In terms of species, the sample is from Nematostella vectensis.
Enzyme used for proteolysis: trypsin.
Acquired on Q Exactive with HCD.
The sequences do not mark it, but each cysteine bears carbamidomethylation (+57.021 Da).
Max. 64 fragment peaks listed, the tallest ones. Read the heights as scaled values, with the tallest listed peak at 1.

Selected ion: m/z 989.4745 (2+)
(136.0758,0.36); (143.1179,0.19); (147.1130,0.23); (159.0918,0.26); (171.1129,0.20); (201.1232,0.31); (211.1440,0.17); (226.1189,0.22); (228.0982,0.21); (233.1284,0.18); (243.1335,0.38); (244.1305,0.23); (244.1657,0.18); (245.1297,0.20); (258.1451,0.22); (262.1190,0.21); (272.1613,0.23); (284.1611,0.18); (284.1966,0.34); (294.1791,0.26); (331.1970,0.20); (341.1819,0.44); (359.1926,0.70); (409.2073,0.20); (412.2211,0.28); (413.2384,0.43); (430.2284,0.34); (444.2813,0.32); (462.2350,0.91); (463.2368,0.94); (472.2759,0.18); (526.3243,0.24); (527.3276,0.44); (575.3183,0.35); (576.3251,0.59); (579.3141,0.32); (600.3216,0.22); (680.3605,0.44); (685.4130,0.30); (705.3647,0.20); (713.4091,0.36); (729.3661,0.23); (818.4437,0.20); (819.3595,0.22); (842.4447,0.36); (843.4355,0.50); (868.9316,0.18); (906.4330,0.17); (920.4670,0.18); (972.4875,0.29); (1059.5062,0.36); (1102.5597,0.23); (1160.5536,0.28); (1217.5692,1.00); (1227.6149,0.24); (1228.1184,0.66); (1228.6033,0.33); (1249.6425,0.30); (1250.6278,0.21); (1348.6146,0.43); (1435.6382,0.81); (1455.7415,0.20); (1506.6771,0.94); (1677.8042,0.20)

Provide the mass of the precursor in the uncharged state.
(m/z − 1.00728) × 2 = 1976.934 Da.

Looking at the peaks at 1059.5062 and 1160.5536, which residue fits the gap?
The gap equals 101.0474 and corresponds to threonine (T), which has a residue mass of 101.0477.

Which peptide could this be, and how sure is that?
1. ISTGIASMGTSEYTGLDKF | 99%

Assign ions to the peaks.
- y2, 294.1791
- y3, 409.2073
- y5, 579.3141
- y6, 680.3605
- y9, 1059.5062
- y10, 1160.5536
- y11, 1217.5692
- y12, 1348.6146
- y13, 1435.6382
- y14, 1506.6771
- b2, 201.1232
- b4, 359.1926
- b5, 472.2759
- b3-H2O, 284.1611
- b4-H2O, 341.1819
- a4, 331.1970
- a5, 444.2813
- TGI internal, 272.1613
- imm. Y, 136.0758

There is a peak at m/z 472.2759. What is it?
m/z 472.2759 is identified as b5, representing the first 5 residues (ISTGI), charge 1+.